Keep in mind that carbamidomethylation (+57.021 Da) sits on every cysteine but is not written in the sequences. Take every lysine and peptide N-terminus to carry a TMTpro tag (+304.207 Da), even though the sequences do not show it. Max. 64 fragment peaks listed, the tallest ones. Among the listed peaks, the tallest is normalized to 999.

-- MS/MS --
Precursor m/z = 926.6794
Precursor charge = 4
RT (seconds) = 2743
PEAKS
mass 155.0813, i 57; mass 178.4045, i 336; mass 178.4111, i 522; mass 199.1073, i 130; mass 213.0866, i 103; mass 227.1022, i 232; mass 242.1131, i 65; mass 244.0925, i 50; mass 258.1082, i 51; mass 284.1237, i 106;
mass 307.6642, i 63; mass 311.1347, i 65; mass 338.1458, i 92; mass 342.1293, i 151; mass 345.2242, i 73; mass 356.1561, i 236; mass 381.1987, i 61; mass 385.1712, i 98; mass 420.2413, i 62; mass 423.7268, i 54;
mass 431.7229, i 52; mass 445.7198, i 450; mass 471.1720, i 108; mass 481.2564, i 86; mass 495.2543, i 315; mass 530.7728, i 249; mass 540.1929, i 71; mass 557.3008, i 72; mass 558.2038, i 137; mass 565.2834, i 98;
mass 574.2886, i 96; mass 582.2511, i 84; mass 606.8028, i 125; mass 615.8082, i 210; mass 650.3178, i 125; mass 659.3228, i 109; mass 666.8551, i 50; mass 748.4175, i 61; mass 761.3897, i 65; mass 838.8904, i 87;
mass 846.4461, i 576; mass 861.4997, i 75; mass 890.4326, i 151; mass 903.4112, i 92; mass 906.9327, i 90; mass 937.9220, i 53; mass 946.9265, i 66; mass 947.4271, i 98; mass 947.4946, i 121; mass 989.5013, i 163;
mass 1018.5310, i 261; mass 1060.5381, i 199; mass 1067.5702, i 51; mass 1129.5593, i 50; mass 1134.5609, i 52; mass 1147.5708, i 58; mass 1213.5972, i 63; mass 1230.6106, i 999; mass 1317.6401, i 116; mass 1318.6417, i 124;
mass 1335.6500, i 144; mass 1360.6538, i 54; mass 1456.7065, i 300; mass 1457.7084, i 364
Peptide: DHGFEVASTSPEDESPGSNPEPDATPFQEGLR
Est. probability: 99%
Close rivals: none
Modifications: only the fixed ones
Chemical formula: C152[13C]7H236N40[15N]2O60
Error: +0.1 ppm
Matched intensity: 80%
Bonds covered: 18 of 31
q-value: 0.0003
Protein: Caspase-9 (CASP9, P55211)
Location: 293-324
Precursor neutral mass: 3702.688 Da
Residues whose order the peaks leave open: T9-S10, P11-D13, P16-N19, P20-E21, P22-D23, P26-E29, G30-R32
Labelled peaks: 155.0813 -> int PG; 199.1073 -> int TP; 213.0866 -> int PD; 227.1022 -> int PE; 242.1131 -> int SPG; 258.1082 -> int QE; 284.1237 -> int PDA; 307.6642 -> b3^2; 342.1293 -> int PED; 345.2242 -> y3; 356.1561 -> int PGSN; 381.1987 -> b4^2; 385.1712 -> int PDAT; 420.2413 -> b1; 423.7268 -> y7^2; 445.7198 -> b5^2; 471.1720 -> int PEDE; 495.2543 -> b6^2; 530.7728 -> b7^2; 557.3008 -> b2; 558.2038 -> int PEDES; 565.2834 -> b8-H2O^2; 574.2886 -> b8^2; 582.2511 -> int PGSNPE; 606.8028 -> y11-H2O^2; 615.8082 -> y11^2; 659.3228 -> b10-H2O^2; 761.3897 -> b4; 838.8904 -> b13^2; 846.4461 -> y7; 890.4326 -> b5; 903.4112 -> b14^2; 937.9220 -> b15-H2O^2; 946.9265 -> b15^2; 947.4271 -> b15^2 M+1; 947.4946 -> y8; 989.5013 -> b6; 1018.5310 -> y9; 1060.5381 -> b7; 1129.5593 -> b8-H2O; 1147.5708 -> b8; 1230.6106 -> y11; 1317.6401 -> b10-H2O; 1318.6417 -> b10-H2O M+1; 1335.6500 -> b10; 1456.7065 -> y13; 1457.7084 -> y13 M+1

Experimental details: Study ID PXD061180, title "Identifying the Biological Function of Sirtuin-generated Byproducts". Sample origin: Homo sapiens. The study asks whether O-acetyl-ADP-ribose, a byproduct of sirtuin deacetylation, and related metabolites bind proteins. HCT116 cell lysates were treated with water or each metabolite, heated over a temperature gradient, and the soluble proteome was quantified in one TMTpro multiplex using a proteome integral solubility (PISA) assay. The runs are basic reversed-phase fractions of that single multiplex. The sample: strain: HCT116; material: cell lysate; extract: soluble fraction after 48-58 °C heat gradient; multiplexed treatments: water control, O-acetyl-ADP-ribose, ADP-ribose, nicotinamide, NAD, AMP (1 mM each). Cleavage enzyme: trypsin. Acquisition: HCD on Orbitrap Fusion Lumos.